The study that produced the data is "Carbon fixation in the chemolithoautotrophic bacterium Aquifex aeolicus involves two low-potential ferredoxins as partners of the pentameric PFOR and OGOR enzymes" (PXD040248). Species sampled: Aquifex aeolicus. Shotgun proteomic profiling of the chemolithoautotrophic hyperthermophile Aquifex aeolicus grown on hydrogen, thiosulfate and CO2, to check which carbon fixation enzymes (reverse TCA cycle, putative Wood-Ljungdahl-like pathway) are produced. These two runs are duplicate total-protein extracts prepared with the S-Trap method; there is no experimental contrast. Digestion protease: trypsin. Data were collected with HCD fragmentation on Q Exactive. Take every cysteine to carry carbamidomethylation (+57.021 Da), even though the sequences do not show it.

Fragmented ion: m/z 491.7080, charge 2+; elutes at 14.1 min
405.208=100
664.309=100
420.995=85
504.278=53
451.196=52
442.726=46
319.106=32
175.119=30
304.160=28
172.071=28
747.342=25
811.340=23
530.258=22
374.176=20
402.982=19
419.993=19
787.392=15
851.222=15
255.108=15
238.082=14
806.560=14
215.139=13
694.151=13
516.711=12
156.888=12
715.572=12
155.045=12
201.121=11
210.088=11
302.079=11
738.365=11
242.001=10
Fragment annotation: 175.119 y1, 304.160 y2, 405.208 y3, 504.278 y4, 664.309 y5, 811.340 y6, 172.071 b2, 319.106 b3, 747.342 y6-CH4SO, 155.045 b2-NH3, 255.108 b3-CH4SO, 302.079 b3-NH3
Candidates:
1. GNM[+15.9949]CVTER (secure, 99%)
Modified residues: oxidation on M3; Formula: C36H63N13O15S2; Calculated mass: 981.4008 Da; Precursor error: +0.7 ppm; Share of listed intensity explained: 52%; Cleavages seen: 6 of 7; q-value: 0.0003; Species: Aquifex aeolicus; Measured neutral mass: 981.401 Da; Termini: one end was not made by the enzyme; Order not fixed by the main ion series: G1-N2